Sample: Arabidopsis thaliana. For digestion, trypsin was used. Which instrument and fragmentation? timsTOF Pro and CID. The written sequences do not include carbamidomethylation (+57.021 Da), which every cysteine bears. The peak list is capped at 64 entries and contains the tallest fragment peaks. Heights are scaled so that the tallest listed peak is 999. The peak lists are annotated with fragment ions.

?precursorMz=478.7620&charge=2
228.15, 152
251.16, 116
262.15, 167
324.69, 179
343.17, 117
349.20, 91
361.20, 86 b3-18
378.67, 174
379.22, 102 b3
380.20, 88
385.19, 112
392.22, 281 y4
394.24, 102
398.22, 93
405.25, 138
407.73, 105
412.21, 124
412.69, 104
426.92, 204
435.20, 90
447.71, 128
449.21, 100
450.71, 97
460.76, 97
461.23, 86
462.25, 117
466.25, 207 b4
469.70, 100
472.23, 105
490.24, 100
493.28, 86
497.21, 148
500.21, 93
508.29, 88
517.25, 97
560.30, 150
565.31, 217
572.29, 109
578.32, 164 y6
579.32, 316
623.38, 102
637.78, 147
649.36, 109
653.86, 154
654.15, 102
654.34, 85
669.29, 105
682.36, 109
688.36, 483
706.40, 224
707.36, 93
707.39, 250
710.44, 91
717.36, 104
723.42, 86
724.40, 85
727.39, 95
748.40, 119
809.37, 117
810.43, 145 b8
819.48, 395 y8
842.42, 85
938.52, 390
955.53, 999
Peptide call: HLQSVTGSK (90%)
Chemical formula: C40H69N13O14; Calculated mass: 955.5087 Da; Mass error: +0.8 ppm; Share of listed intensity explained: 14%; Residues whose order the peaks leave open: L2-Q3, T6-S8